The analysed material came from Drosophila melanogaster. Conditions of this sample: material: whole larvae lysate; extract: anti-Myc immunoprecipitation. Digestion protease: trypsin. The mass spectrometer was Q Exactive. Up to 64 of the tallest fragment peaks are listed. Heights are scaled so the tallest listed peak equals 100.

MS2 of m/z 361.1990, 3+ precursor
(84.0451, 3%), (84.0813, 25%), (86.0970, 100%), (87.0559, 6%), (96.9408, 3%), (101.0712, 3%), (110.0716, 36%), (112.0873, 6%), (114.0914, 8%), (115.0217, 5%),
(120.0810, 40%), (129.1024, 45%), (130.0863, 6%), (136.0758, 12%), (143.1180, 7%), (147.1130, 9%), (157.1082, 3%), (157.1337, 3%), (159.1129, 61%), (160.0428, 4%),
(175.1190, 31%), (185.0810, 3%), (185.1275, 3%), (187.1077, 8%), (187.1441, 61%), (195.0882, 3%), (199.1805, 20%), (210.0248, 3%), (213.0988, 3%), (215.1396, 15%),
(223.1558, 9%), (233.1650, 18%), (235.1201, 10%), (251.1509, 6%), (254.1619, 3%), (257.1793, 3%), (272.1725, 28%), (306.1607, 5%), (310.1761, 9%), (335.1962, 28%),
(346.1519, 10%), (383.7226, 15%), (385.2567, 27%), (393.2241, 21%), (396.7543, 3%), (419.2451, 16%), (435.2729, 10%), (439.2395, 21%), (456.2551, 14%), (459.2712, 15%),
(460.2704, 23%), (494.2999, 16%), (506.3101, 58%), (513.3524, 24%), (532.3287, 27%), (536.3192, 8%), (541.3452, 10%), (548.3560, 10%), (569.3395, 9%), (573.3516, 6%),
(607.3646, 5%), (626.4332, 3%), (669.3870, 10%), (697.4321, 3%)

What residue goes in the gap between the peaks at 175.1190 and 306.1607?
They sit 131.0417 apart, and that matches methionine (M) (residue mass 131.0405).

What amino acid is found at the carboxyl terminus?
Arginine, symbol R.

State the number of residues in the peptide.
Length: 9 residues.

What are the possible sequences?
SVEPHLLMR, 99%

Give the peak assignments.
84.0451 immonium E-H2O, 86.0970 immonium L/I, 110.0716 immonium H, 112.0873 immonium R-NH3, 157.1082 y1-H2O, 159.1129 a2, 175.1190 y1, 187.1077 b2, 306.1607 y2, 335.1962 y5(2+), 383.7226 y6(2+), 419.2451 y3, 439.2395 y7-H2O(2+), 532.3287 y4, 669.3870 y5

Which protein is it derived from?
1-Acylglycerol-3-phosphate O-acyltransferase 3, isoform E (Agpat3, D5AEK7), residues 263 to 271.

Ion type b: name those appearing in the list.
b2.

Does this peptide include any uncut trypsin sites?
No missed sites.

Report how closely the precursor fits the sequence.
+0.2 ppm, based on a calculated m/z of 361.1989.